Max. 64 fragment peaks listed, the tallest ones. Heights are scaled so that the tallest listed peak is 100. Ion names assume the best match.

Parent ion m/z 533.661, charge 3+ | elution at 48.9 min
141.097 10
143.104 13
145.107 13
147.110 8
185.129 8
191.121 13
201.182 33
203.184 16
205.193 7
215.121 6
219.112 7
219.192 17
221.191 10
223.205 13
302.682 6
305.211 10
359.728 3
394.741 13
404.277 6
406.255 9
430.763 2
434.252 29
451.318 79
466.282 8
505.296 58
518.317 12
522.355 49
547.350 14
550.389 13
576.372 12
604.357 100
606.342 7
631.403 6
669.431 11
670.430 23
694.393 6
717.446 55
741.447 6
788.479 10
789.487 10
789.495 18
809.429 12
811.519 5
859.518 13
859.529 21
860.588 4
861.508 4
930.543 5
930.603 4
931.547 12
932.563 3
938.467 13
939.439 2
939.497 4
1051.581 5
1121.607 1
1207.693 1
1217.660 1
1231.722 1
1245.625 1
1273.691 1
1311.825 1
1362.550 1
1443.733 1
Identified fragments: 185.129 int. IA, 219.112 int. AF, 305.211 intact tag, 406.255 y5^2, 434.252 b1, 451.318 y1, 505.296 b2, 522.355 y2, 576.372 a3, 604.357 b3, 669.431 y3, 717.446 b4, 788.479 b5, 859.518 b6, 930.543 b7
Proposed sequence: [iTRAQ8plex]-EAVIAAAFAK[iTRAQ8plex]
Estimated confidence: 0.99
Other contenders: none
Theoretical neutral mass: 1597.9653 Da | Matched intensity: 52% | From protein: Calcyphosin (CAPS, Q13938) | Position in protein: 181-190 | Species: Homo sapiens | Neutral mass: 1597.961 Da

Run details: Sample: Homo sapiens. Recorded for this sample: strain: Calu-3; material: cells. The peptides result from digestion with trypsin. The instrument in this experiment was TripleTOF 5600.